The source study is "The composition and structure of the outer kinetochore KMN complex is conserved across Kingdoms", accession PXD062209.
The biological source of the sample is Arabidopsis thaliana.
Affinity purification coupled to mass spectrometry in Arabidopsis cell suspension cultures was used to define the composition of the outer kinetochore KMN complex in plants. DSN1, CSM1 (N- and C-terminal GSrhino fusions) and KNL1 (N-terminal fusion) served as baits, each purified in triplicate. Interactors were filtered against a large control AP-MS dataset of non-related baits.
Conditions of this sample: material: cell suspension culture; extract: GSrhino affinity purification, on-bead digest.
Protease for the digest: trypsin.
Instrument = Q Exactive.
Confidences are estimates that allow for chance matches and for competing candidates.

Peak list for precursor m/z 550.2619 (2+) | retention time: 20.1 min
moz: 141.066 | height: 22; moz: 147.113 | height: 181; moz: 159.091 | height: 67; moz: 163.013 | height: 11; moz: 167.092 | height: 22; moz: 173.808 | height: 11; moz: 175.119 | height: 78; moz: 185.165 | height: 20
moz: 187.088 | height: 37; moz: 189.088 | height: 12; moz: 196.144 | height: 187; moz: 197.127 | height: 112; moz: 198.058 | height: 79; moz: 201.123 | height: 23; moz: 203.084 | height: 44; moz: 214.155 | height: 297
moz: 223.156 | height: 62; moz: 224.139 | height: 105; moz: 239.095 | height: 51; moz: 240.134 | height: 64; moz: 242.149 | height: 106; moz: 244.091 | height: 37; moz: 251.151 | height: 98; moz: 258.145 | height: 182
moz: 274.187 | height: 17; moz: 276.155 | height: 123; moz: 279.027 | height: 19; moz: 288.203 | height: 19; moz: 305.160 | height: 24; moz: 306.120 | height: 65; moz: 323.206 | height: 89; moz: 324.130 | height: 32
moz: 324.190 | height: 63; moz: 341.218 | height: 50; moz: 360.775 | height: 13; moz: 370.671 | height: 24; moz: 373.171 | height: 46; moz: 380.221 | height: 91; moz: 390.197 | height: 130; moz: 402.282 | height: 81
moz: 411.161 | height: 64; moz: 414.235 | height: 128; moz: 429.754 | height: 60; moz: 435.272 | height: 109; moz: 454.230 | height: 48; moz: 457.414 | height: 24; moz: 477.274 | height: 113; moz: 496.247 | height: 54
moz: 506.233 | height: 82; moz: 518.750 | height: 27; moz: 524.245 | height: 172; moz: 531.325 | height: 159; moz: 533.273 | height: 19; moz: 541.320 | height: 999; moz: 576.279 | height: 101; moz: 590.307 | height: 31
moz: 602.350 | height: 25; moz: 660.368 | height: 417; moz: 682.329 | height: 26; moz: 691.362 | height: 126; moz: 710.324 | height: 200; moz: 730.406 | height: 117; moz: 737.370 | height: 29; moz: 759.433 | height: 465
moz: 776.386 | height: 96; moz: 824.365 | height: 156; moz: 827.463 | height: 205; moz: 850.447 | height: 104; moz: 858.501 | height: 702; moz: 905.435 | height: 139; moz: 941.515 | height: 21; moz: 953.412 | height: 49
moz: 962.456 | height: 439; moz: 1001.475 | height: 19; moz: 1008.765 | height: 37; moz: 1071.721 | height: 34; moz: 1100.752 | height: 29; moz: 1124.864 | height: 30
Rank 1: HGESLWNEK
Conf.: 99%
Next best: none in contention
Elemental formula: C48H70N14O16 | Calculated mass: 1098.5094 Da | Observed mass: 1098.509 Da | Order taken from the database: none
Fragment assignments: 147.113 [y1] | 159.091 [imm W] | 167.092 [a2] | 258.145 [y2-H2O] | 276.155 [y2] | 306.120 [b3-H2O] | 324.130 [b3] | 373.171 [y3-NH3] | 390.197 [y3] | 411.161 [b4] | 496.247 [a5] | 506.233 [b5-H2O] | 524.245 [b5] | 576.279 [y4] | 682.329 [a6] | 710.324 [b6] | 776.386 [y6] | 824.365 [b7] | 905.435 [y7] | 953.412 [b8] | 962.456 [y8]